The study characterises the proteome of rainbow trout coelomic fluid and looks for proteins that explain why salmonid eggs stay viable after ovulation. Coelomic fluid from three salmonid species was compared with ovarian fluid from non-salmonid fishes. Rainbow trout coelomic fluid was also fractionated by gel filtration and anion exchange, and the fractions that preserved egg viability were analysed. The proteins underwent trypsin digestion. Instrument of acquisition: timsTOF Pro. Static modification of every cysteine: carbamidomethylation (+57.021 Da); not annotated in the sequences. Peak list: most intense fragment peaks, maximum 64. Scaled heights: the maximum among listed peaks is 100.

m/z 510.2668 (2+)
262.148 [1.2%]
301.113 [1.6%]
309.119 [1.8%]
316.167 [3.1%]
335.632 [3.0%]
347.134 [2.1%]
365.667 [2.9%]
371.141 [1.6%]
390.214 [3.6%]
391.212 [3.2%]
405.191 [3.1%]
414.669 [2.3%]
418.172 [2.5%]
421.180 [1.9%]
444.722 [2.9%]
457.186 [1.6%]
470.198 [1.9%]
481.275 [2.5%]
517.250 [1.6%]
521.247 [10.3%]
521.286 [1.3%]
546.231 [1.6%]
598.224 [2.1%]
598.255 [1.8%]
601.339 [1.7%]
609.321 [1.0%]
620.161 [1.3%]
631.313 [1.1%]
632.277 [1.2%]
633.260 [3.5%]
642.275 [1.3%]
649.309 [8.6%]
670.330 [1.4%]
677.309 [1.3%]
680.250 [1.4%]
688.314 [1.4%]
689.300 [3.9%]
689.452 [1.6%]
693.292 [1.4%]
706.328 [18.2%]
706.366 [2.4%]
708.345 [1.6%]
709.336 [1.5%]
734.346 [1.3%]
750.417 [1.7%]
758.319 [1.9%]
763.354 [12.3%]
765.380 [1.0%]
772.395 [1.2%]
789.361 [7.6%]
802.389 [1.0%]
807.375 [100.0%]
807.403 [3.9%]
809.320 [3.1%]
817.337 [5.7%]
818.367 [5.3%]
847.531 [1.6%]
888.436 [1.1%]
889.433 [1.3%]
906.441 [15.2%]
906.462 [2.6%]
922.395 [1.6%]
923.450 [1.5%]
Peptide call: IVTGQMQSR
Match probability: 0.99
Lower-ranked matches: none close
Matched intensity: 63%; Bond coverage: 7 of 8; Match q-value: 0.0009; Observed mass: 1018.519 Da; Order taken from the database: S8-R9
Ion assignments:
262.148 [1.2%] (y2)
301.113 [1.6%] (unassigned)
309.119 [1.8%] (unassigned)
316.167 [3.1%] (unassigned)
335.632 [3.0%] (unassigned)
347.134 [2.1%] (unassigned)
365.667 [2.9%] (unassigned)
371.141 [1.6%] (unassigned)
390.214 [3.6%] (y3)
391.212 [3.2%] (unassigned)
405.191 [3.1%] (unassigned)
414.669 [2.3%] (unassigned)
418.172 [2.5%] (internal-TGQM)
421.180 [1.9%] (unassigned)
444.722 [2.9%] (y8-H2O^2)
457.186 [1.6%] (unassigned)
470.198 [1.9%] (unassigned)
481.275 [2.5%] (b5-H2O)
517.250 [1.6%] (unassigned)
521.247 [10.3%] (y4)
521.286 [1.3%] (unassigned)
546.231 [1.6%] (unassigned)
598.224 [2.1%] (unassigned)
598.255 [1.8%] (unassigned)
601.339 [1.7%] (unassigned)
609.321 [1.0%] (unassigned)
620.161 [1.3%] (unassigned)
631.313 [1.1%] (unassigned)
632.277 [1.2%] (y5-NH3)
633.260 [3.5%] (unassigned)
642.275 [1.3%] (unassigned)
649.309 [8.6%] (y5)
670.330 [1.4%] (unassigned)
677.309 [1.3%] (unassigned)
680.250 [1.4%] (unassigned)
688.314 [1.4%] (y6-H2O)
689.300 [3.9%] (y6-NH3)
689.452 [1.6%] (unassigned)
693.292 [1.4%] (unassigned)
706.328 [18.2%] (y6)
706.366 [2.4%] (unassigned)
708.345 [1.6%] (unassigned)
709.336 [1.5%] (unassigned)
734.346 [1.3%] (unassigned)
750.417 [1.7%] (unassigned)
758.319 [1.9%] (unassigned)
763.354 [12.3%] (unassigned)
765.380 [1.0%] (unassigned)
772.395 [1.2%] (unassigned)
789.361 [7.6%] (y7-H2O)
802.389 [1.0%] (unassigned)
807.375 [100.0%] (y7)
807.403 [3.9%] (unassigned)
809.320 [3.1%] (unassigned)
817.337 [5.7%] (unassigned)
818.367 [5.3%] (unassigned)
847.531 [1.6%] (unassigned)
888.436 [1.1%] (y8-H2O)
889.433 [1.3%] (y8-H2O+i)
906.441 [15.2%] (y8)
906.462 [2.6%] (unassigned)
922.395 [1.6%] (unassigned)
923.450 [1.5%] (unassigned)